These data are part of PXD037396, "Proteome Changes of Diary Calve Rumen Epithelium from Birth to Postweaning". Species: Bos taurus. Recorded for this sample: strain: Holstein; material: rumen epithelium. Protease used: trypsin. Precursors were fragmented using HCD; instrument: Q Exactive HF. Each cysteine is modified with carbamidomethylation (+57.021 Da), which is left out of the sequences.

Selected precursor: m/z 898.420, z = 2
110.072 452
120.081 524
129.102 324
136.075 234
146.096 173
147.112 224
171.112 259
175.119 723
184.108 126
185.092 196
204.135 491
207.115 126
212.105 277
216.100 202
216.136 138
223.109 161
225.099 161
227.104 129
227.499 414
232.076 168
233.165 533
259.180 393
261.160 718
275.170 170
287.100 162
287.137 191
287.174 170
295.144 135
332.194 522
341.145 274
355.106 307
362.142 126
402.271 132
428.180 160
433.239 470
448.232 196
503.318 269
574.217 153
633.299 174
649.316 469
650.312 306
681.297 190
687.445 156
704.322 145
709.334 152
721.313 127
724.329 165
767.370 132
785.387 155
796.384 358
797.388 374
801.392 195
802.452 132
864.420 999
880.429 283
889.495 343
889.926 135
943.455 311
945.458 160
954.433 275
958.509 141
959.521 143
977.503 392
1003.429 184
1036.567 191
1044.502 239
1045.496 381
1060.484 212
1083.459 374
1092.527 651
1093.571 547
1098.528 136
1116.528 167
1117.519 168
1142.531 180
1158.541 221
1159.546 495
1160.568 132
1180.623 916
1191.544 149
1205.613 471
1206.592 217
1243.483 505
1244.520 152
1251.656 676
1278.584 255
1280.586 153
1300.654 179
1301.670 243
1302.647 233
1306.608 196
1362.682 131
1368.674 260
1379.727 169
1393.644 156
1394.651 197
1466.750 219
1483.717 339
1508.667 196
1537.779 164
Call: NPTDYIDLPFSSSPSR, probability 90%
Elemental formula: C79H118N20O28; Calculated monoisotopic mass: 1794.8424 Da; Backbone bonds with an ion: 9 of 15; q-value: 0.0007
Fragment ions:
F immonium 120.08
Y immonium 136.08
y1 175.12
a2 184.11
b2 212.11
b3-H2O 295.14
b4 428.18
b5-NH3 574.22
b6 704.32
y7 767.37
y8 864.42
parent-NH3^2 889.93
y9 977.50
y10 1092.53
b10-H2O 1158.54
b10-NH3 1159.55
y11 1205.61
y12 1368.67
y13 1483.72